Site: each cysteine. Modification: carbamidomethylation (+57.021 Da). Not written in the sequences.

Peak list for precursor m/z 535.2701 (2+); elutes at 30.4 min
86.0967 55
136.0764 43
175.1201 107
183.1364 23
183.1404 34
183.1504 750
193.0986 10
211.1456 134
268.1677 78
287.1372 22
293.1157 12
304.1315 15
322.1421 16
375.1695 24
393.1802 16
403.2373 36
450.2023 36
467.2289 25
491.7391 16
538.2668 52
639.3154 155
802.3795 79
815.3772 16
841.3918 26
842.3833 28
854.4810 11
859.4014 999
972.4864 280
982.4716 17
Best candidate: PIGYTAYER
Estimated confidence: confident, 99%
Precursor error: +1.5 ppm | Bonds covered: 7 of 8 | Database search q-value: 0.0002 | Observed mass: 1068.526 Da | Peptide ends: one end was not made by the enzyme | Residues whose order the peaks leave open: Y7-E8
Marked peaks: {"86.0967": "imm L/I", "136.0764": "imm Y", "175.1201": "y1+", "183.1504": "a2+", "211.1456": "b2+", "268.1677": "b3+", "287.1372": "y2-NH3+", "293.1157": "YE internal", "304.1315": "GYT-H2O internal", "322.1421": "GYT internal", "393.1802": "y6-NH3++", "450.2023": "y3-NH3+", "467.2289": "y3+", "538.2668": "y4+", "639.3154": "y5+", "802.3795": "y6+", "841.3918": "y7-H2O+", "859.4014": "y7+", "972.4864": "y8+"}

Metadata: Source species: Prevotella intermedia ATCC 25611 = DSM 20706. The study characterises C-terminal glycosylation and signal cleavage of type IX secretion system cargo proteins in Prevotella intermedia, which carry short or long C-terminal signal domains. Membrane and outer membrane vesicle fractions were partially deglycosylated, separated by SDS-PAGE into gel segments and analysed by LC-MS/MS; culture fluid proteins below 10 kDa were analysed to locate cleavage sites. For digestion, trypsin was used. Analysis was carried out on Orbitrap Fusion Lumos.